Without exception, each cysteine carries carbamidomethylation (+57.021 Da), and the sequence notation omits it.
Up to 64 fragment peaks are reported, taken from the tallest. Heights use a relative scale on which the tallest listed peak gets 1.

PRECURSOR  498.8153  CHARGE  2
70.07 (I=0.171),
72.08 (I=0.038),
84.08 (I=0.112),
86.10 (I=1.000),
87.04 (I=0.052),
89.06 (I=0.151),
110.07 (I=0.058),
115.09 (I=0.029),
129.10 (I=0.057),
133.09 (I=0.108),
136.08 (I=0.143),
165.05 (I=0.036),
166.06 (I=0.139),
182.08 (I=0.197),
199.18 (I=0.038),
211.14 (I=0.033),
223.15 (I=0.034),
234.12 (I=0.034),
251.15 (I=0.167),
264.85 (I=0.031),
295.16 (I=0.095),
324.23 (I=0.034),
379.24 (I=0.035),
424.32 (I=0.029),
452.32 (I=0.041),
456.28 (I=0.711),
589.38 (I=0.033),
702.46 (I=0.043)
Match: IHKPILLY, very strong
Formula: C50H81N11O10
Precursor error: -0.7 ppm
Matched intensity: 60%
Bond coverage: 5 of 7
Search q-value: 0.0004
Order not fixed by the main ion series: I1-H2, P4-I5
Fragment matches: 70.07 (imm(P)), 84.08 (imm(K-NH3)), 86.10 (imm(L/I)), 110.07 (imm(H)), 136.08 (imm(Y)), 182.08 (y1), 211.14 (PI internal), 223.15 (a2), 251.15 (b2), 295.16 (y2), 324.23 (PIL internal), 379.24 (b3), 452.32 (KPIL internal), 589.38 (b5), 702.46 (b6)

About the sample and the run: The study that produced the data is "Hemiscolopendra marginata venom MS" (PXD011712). The sample originates from Hemiscolopendra marginata. The sample: material: whole venom; treatment: spiked with E. coli protein standards. The digestion used trypsin. What were the spectra measured on? Q Exactive.